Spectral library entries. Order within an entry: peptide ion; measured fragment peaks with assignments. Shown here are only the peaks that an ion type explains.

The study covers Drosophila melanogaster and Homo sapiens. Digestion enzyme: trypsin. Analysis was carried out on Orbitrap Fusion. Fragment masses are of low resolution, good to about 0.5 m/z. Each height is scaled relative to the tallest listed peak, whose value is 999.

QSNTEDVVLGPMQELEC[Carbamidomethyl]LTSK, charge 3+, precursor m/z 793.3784
234.16:306 y2, 335.15:348 y3, 448.23:200 y4, 543.15:199 b5-NH3,
608.25:387 y5, 657.16:208 b6-H2O, 658.13:233 b6-NH3, 668.41:999 y11++,
675.14:238 b6, 696.65:342 y12++, 737.24:490 y6, 738.18:231 y6 isotope,
753.45:217 y13++, 756.20:327 b7-H2O or b14-H2O++, 757.18:517 b7-NH3, 774.19:384 b7,
775.26:200 b7 isotope, 850.34:552 y7, 851.33:215 y7 isotope, 856.29:338 b8-NH3,
873.21:412 b8, 979.37:556 y8, 980.33:290 y8 isotope, 1090.38:273 y9-NH3,
1091.42:224 y9-NH3 isotope, 1107.42:412 y9, 1108.39:240 y9 isotope
Conf.: 0.99

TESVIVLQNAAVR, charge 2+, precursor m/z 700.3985
175.13:182 y1, 203.14:236 a2, 213.17:86 b2-H2O, 231.12:437 b2,
274.18:65 y2, 300.12:506 b3-H2O, 318.13:260 b3, 345.20:79 y3,
389.18:75 a4, 399.22:435 b4-H2O or y4-NH3, 416.30:71 y4, 417.16:165 b4,
502.26:47 a5, 512.22:110 b5-H2O or y5-H2O, 530.27:298 y5 or b5, 611.24:59 b6-H2O,
641.32:52 y6-NH3, 658.31:444 y6, 659.27:121 y6 isotope, 771.36:760 y7,
772.36:212 y7 isotope, 870.42:999 y8, 871.42:372 y8 isotope, 983.49:801 y9,
1082.54:122 y10, 1083.54:67 y10 isotope, 1169.58:243 y11, 1170.57:137 y11 isotope
Conf.: 0.99